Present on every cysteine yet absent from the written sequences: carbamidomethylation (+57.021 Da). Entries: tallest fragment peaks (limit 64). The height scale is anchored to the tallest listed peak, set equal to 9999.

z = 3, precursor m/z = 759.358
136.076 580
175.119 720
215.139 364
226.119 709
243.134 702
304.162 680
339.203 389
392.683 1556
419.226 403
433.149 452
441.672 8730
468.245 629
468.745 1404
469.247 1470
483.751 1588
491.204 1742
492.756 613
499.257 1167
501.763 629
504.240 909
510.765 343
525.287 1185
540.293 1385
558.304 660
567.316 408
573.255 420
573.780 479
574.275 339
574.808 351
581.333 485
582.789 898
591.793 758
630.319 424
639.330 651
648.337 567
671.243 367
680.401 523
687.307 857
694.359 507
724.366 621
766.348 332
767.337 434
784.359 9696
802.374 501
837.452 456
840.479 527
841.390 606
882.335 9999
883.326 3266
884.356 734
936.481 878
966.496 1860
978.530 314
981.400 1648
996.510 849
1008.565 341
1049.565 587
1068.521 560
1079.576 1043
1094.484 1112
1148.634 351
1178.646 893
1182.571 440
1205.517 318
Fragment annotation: -
Peptide: unassigned
Measured neutral mass: 2275.052 Da

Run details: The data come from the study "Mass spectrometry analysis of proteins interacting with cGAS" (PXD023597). The biological source of the sample is Homo sapiens. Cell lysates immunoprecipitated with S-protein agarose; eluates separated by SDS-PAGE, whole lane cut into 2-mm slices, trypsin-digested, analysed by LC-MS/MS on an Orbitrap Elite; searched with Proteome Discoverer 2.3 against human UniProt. The sample: strain: HEK293A; material: cell lysate immunoprecipitate; extract: S-protein agarose pull-down, SDS-PAGE gel slices, trypsin digest. The protease used was trypsin. Peptides were fragmented with HCD and the spectra were recorded on LTQ Orbitrap Elite.